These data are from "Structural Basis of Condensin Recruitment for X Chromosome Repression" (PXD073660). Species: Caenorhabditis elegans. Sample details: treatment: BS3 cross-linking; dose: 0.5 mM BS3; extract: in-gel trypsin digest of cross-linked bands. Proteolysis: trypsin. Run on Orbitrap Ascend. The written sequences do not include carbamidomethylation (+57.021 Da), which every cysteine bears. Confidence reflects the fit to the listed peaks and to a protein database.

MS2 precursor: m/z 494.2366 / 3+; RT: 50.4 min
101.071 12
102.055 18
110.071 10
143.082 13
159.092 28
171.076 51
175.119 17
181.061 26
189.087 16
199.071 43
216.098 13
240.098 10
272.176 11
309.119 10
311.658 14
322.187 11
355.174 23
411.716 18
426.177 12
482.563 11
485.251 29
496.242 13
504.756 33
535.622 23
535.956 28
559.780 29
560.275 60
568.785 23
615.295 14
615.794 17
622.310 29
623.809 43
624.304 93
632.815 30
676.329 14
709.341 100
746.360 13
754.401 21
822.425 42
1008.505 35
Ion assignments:
  175.119 y1 +R
  322.187 y2 +F
  485.251 y3 +Y
  622.310 y4 +H
  311.658 y4^2
  709.341 y5 +S
  355.174 y5^2
  822.425 y6 +I
  411.716 y6^2
  1008.505 y7 +W
  504.756 y7^2
  568.785 y8^2 +Q
  632.815 y9^2 +Q
  676.329 y10^2 +S
  496.242 y7-NH3^2
  559.780 y8-H2O^2
  560.275 y8-NH3^2
  623.809 y9-H2O^2
  624.304 y9-NH3^2
  199.071 b2-H2O
  102.055 a1
  189.087 a2
  216.098 internal-SQ
  101.071 Imm-Q
  110.071 Imm-H
  159.092 Imm-W
First choice: (+42.01)-SSQQWISHYFR [0.85]; anything else [0.15]
Mods: acetylation on the N-terminus
Error: -1.0 ppm
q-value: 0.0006
Source protein: Condensin complex subunit 1 (dpy-28, Q9U2M1)
Protein positions: 265-275
Organism: Caenorhabditis elegans
Neutral mass: 1479.688 Da
Order not fixed by the main ion series: none